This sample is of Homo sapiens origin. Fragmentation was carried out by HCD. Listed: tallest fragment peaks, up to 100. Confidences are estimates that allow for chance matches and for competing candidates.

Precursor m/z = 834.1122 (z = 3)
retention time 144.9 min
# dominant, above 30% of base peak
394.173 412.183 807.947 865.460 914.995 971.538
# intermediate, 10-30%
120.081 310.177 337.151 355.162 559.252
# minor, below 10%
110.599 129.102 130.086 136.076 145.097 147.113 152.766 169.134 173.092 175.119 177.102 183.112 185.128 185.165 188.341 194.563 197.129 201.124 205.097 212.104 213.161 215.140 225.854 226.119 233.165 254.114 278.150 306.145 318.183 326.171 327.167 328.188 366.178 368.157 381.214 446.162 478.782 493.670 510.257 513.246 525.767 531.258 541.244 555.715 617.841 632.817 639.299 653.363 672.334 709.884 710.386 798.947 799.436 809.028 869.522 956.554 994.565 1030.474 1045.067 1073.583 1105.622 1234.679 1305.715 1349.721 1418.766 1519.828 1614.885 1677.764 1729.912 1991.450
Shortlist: {"[-17.0265]-QAATGFIVDPVSNLRLPVEEAYK": "confident, 99%"}
Modified residues: cyclisation to pyroglutamate on the N-terminus
Error: +5.5 ppm
Bonds covered: 13 of 22
Protein match: Desmoplakin (DSP, P15924)
Residues: 2295-2317
Species: Homo sapiens
Stretches of unproven order: Q1-A3, P10-V11, S12-V18
Peak assignments: 147.113: y1+, 310.177: y2+, 381.214: y3+, 510.257: y4+, 639.299: y5+, 1418.766: y12+, 709.884: y12++, 1614.885: y14+, 807.947: y14++, 1729.912: y15+, 865.460: y15++, 914.995: y16++, 971.538: y17++, 1045.067: y18++, 1073.583: y19++, 254.114: b3+, 355.162: b4+, 412.183: b5+, 559.252: b6+, 672.334: b7+, 129.102: y1-H2O+, 130.086: y1-NH3+, 798.947: y14-H2O++, 799.436: y14-NH3++, 337.151: b4-H2O+, 394.173: b5-H2O+, 541.244: b6-H2O+, 226.119: a3+, 327.167: a4+, 531.258: a6+, 145.097: internal AT-CO, 169.134: internal PV-CO, 173.092: internal AT, 177.102: internal GF-CO, 185.165: internal IV-CO, 197.129: internal PV, 205.097: internal GF, 213.161: internal IV, 306.145: internal TGF, 318.183: internal GFI, 326.171: internal PVE, 328.188: internal IVD, 120.081: imm F, 136.076: imm Y, 710.386: y12++ isotope